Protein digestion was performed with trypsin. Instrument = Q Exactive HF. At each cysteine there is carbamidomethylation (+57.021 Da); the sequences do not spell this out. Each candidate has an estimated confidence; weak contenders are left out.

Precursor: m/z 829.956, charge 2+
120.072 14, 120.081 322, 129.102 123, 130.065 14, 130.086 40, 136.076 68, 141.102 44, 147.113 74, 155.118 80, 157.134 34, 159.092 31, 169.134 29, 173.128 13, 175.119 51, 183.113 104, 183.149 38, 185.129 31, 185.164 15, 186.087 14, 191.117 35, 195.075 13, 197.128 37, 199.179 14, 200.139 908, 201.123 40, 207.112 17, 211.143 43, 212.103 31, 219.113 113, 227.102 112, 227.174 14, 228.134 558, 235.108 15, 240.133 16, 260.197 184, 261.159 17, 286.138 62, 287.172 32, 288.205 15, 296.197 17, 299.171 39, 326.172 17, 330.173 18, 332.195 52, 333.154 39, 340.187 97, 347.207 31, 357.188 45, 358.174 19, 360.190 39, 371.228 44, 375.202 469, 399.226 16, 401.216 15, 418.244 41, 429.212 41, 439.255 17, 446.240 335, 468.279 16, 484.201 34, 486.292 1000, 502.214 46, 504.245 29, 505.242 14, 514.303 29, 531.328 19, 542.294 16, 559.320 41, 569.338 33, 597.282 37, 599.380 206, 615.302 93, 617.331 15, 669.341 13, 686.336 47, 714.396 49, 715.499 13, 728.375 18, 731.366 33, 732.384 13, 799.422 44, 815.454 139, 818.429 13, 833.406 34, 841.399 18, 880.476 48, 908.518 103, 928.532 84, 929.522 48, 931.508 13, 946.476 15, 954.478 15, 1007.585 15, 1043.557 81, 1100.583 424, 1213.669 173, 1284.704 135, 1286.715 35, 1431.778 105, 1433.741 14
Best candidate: NIFAIGDITDIPELK - low; or NIFAIGDITDIPEIK - low
These differ only by I and L, which have the same mass.
Explained peaks (best match):
| m/z | ion |
|---|---|
| 120.081 | imm. F |
| 129.102 | y1-H2O |
| 130.086 | y1-NH3 |
| 147.113 | y1 |
| 157.134 | internal-AI-CO |
| 183.149 | internal-IP-CO |
| 185.129 | internal-AI |
| 191.117 | internal-FA-CO |
| 200.139 | a2 |
| 211.143 | internal-IP |
| 219.113 | internal-FA |
| 227.102 | internal-PE |
| 228.134 | b2 |
| 260.197 | y2 |
| 261.159 | internal-IF |
| 286.138 | internal-IGD |
| 326.172 | internal-DIP |
| 332.195 | internal-IFA |
| 340.187 | internal-IPE |
| 347.207 | a3 |
| 357.188 | b3-H2O |
| 358.174 | b3-NH3 |
| 371.228 | y3-H2O |
| 375.202 | b3 |
| 399.226 | y7-H2O^2+ |
| 418.244 | a4 |
| 429.212 | b4-NH3 |
| 446.240 | b4 |
| 468.279 | y4-H2O |
| 486.292 | y4 |
| 531.328 | a5 |
| 542.294 | b5-NH3 |
| 559.320 | b5 |
| 599.380 | y5 |
| 714.396 | y6 |
| 731.366 | b7 |
| 815.454 | y7 |
| 928.532 | y8 |
| 1043.557 | y9 |
| 1100.583 | y10 |
| 1213.669 | y11 |
| 1284.704 | y12 |
| 1431.778 | y13 |